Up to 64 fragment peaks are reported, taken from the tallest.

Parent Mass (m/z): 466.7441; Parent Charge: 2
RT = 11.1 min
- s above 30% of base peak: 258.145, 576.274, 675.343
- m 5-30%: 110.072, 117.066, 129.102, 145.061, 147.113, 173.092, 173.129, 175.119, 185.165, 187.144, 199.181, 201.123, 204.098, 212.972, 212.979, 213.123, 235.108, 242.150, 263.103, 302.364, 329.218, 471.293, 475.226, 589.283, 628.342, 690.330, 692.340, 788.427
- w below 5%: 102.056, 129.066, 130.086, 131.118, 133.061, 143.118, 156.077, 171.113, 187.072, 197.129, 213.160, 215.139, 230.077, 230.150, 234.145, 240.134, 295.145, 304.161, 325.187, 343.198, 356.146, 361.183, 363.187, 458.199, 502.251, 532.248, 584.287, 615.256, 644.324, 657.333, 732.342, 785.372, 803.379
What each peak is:
102.056,Imm-E
117.066,a2
143.118,internal GL-CO
145.061,b2
171.113,internal GL
173.129,internal VT-CO
175.119,y1
185.165,internal LV-CO
187.072,internal GE
201.123,internal VT
213.160,internal LV
230.150,a3
240.134,b3-H2O
258.145,b3
304.161,y2
361.183,y3
458.199,y4-NH3
475.226,y4
576.274,y5
657.333,y6-H2O
675.343,y6
788.427,y7
Candidate: SGLVTNGER
Posterior probability: 0.99
Modifications: none; Chemical formula: C37H65N13O15; Explained intensity: 57%; Backbone bonds with an ion: 7 of 8; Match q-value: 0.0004; Protein match: DNA-directed RNA polymerase subunit beta' (rpoC, Q5ZYP9); Organism: Legionella pneumophila

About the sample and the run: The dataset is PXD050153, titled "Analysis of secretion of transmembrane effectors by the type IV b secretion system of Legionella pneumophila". Origin (species): Legionella pneumophila. The proteins underwent trypsin digestion. How were the spectra acquired? On Q Exactive, using HCD.